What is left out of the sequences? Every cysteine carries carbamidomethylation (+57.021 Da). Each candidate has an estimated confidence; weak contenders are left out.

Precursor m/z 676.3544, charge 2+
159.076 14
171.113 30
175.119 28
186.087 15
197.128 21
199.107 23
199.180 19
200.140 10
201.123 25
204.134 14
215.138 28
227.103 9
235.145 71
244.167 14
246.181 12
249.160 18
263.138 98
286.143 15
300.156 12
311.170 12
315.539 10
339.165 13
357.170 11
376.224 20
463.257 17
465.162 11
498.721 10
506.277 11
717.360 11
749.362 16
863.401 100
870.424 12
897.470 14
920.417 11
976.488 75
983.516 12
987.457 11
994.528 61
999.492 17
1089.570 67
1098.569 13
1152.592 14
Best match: VYLINNEMVTR
P(correct): 99%
Modifications: none
Bonds covered: 6 of 10
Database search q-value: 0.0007
From protein: ATP synthase gamma chain (atpG, O67829)
Precursor neutral mass: 1350.694 Da
Order not shown by the fragments: V1-Y2, N6-E7, M8-T10
Annotated peaks: 175.119 [y1] | 506.277 [y4] | 749.362 [y6] | 863.401 [y7] | 976.488 [y8] | 1089.570 [y9] | 263.138 [b2] | 376.224 [b3] | 235.145 [a2] | 201.123 [internal-VT]

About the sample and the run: The sample originates from Aquifex aeolicus. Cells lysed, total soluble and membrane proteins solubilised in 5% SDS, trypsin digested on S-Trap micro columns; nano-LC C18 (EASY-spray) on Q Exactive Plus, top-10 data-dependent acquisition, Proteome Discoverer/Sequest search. Sample conditions: strain: VF5; material: cells; medium: SME mineral medium with thiosulfate under H2/CO2; time: late exponential phase; extract: total protein extract (5% SDS), S-Trap digestion. The sample was digested using trypsin. Fragmentation was done with HCD.